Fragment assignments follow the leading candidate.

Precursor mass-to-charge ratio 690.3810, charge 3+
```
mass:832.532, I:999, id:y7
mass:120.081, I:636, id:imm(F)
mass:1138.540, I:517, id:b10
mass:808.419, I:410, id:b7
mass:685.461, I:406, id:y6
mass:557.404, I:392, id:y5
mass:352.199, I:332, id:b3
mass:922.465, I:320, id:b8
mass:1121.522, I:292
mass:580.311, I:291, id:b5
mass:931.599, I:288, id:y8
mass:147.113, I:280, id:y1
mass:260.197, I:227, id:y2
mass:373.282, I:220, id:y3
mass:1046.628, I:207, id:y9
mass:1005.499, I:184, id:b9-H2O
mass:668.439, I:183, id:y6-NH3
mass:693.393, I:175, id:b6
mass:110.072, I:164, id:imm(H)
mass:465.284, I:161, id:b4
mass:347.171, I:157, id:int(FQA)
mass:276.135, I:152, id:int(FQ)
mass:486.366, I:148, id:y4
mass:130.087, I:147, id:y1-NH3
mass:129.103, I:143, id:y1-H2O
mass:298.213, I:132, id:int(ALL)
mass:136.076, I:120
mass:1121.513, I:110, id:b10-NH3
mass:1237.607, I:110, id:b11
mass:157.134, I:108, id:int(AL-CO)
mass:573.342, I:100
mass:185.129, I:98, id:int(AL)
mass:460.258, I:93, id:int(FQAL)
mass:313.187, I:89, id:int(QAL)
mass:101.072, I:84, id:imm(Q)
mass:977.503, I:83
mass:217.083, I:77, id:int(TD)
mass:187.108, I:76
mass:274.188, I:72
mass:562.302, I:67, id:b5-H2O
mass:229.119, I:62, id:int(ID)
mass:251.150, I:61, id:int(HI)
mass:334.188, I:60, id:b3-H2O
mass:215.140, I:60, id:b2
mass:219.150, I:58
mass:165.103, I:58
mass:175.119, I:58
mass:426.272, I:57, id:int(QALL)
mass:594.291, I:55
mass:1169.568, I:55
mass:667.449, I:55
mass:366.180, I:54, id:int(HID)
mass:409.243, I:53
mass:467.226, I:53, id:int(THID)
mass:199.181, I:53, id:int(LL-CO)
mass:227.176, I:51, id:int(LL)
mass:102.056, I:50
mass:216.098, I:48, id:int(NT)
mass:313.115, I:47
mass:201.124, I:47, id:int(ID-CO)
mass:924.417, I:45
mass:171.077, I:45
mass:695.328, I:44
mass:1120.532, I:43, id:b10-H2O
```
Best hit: ITHIDLDNTDVFQALLLK (99%)
Modifications: none; Molecular formula: C94H153N23O29; Calculated mass: 2068.1205 Da; Precursor error: +0.3 ppm; Explained intensity: 86%; Protein match: CHAT domain-containing protein (Tb10.70.5860, Q38C46); Protein positions: 123-140; Measured neutral mass: 2068.121 Da; Residues whose order the peaks leave open: I1-T2

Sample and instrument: The sample analysed here came from Trypanosoma brucei. Cleavage enzyme: trypsin. Measurements were performed with Q Exactive as the instrument. These are deconvoluted peaks, so an ion of higher charge, the precursor included, can appear at its 1+ m/z.